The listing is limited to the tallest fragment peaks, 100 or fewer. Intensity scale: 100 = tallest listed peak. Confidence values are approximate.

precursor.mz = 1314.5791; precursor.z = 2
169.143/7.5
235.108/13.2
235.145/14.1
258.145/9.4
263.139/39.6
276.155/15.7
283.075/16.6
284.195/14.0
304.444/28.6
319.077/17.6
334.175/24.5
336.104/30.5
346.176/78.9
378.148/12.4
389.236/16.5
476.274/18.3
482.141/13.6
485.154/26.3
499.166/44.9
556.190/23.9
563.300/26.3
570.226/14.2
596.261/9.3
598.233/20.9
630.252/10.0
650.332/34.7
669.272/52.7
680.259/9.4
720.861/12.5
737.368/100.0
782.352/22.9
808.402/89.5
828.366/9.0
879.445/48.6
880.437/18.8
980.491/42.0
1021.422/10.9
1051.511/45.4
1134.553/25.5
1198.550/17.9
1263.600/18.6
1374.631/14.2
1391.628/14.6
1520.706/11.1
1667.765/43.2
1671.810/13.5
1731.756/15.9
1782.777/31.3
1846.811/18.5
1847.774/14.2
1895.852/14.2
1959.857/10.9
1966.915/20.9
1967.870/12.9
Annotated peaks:
m/z 276.16: y2
m/z 389.24: y3
m/z 476.27: y4
m/z 563.30: y5
m/z 650.33: y6
m/z 737.37: y7
m/z 808.40: y8
m/z 879.45: y9
m/z 980.49: y10
m/z 1051.51: y11
m/z 1198.55: y12
m/z 1731.76: y16
m/z 1846.81: y17
m/z 1959.86: y18
m/z 336.10: b2
m/z 499.17: b3
m/z 598.23: b4
m/z 669.27: b5
m/z 782.35: b6
m/z 258.15: y2-H2O
m/z 1134.55: y12-CH4SO
m/z 1263.60: y13-CH4SO
m/z 1520.71: y15-CH4SO
m/z 1667.77: y16-CH4SO
m/z 1966.92: y19-CH4SO
m/z 235.15: internal-YV-CO
m/z 263.14: internal-YV
m/z 284.20: internal-VAL
m/z 334.18: internal-YVA
m/z 485.15: internal-C(cys)YV
m/z 556.19: internal-C(cys)YVA
Assignment: LC(cys)YVALDFEQEM(ox)ATAASSSSLEK - very likely
Mods: cysteinylation on C2 and oxidation on M12
Formula: C110H174N26O42S3
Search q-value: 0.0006
Order taken from the database: L1-C2, F8-E11, E22-K23

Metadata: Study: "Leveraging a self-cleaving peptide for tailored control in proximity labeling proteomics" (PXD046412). Sample origin: Homo sapiens. Sample conditions: material: cells; extract: streptavidin pull-down of biotinylated proteins. The proteins had been digested by trypsin. Run on Q Exactive HF. These are deconvoluted peaks, so an ion of higher charge, the precursor included, can appear at its 1+ m/z.